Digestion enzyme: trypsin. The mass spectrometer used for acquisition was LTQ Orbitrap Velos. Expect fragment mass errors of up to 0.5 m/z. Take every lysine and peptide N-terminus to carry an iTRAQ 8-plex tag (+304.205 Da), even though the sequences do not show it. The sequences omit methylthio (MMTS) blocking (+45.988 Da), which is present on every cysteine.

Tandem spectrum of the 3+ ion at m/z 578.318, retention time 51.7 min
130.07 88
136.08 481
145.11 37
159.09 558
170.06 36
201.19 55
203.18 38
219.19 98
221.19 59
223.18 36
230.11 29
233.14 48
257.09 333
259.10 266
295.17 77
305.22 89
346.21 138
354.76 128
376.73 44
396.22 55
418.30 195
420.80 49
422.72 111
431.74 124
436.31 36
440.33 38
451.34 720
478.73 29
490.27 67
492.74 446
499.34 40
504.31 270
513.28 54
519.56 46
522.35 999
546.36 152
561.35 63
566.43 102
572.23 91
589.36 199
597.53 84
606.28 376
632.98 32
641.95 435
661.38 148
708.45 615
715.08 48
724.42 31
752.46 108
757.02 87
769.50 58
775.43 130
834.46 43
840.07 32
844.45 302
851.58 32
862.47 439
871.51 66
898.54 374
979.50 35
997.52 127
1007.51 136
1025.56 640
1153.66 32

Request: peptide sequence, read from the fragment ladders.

Neutral mass 1731.932 Da (precursor m/z 578.318, 3+).

y series | from C-terminus | start H2O + H+ (19.018):
y1 451.34: +432.32 = K(+304.21)
y2 522.35: +71.01 = A
y3 708.45: +186.10 = W
y4 871.51: +163.06 = Y
What is left from the last y ion to MH+: 861.43 = an unread stretch

b series, N-terminal end first, starting from the mass of a proton (1.007):
b1 418.30: +417.29 = L/I with the terminal +304.21
b2 546.36: +128.06 = Q
b3 661.38: +115.02 = D
b4 775.43: +114.05 = N
b5 862.47: +87.04 = S
b6 1025.56: +163.09 = Y
The gap from the last b ion to the whole peptide (MH+, less water) is 689.37, which corresponds to an unread stretch

LQDNSYWAK is the matched peptide, and its calculated mass is 1731.941 Da. The masses do not tell L from I, so that choice is not read from the ladders.

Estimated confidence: almost certain
Ions assigned:
Imm-Y 136.08
Imm-W 159.09
y3^2+ 354.76
b1 418.30
b5-H2O^2+ 422.72
b5^2+ 431.74
y4^2+ 436.31
y1 451.34
y2-H2O or b6-H2O^2+ 504.31
b6^2+ 513.28
y2 522.35
b2 546.36
prec-H2O^3+ 572.23
b7-H2O^2+ 597.53
b7^2+ 606.28
b8-H2O^2+ 632.98
b8^2+ 641.95
b3 661.38
y3 708.45
b4 775.43
b5-H2O 844.45
b5 862.47
y4 871.51
a6 997.52
b6-H2O 1007.51
b6 1025.56